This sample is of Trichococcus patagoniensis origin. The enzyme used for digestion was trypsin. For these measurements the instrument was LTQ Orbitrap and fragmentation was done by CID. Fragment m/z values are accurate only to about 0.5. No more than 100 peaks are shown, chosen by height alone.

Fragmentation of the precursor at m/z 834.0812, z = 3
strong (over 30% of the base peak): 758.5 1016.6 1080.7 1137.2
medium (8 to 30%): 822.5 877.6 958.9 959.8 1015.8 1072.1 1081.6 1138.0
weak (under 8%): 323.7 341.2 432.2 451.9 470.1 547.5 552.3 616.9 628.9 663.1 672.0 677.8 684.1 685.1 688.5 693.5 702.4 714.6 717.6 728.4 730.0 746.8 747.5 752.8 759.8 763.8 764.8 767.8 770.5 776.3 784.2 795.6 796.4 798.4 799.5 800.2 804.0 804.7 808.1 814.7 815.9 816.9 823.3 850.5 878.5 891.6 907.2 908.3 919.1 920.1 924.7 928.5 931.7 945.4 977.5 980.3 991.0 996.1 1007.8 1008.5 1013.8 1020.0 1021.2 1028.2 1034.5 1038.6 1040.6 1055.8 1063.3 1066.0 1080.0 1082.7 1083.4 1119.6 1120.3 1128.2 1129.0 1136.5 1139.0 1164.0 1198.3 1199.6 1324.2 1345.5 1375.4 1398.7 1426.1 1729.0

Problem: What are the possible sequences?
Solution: NLLENYFNFIEKEEAVDKER
Estimated confidence: very strong, 99%
Not ruled out: nothing close

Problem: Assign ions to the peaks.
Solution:
- y(3) +KER, 432.2
- y(5)²⁺ +VD, 323.7
- y(10)²⁺, 616.9
- y(13)²⁺ +NFI, 804.0
- y(14)²⁺ +F, 877.6
- y(15)²⁺ +Y, 958.9
- y(16)²⁺ +N, 1015.8
- y(17)²⁺ +E, 1080.7
- y(18)²⁺ +L, 1137.2
- y(18)³⁺, 758.5
- b(3) +NLL, 341.2
- b(6) +ENY, 747.5
- b(8) +FN, 1008.5

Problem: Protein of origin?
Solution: Collagenase-like PrtC family protease (C8U37_103152, A0A2T5IPL4), residues 173 to 192.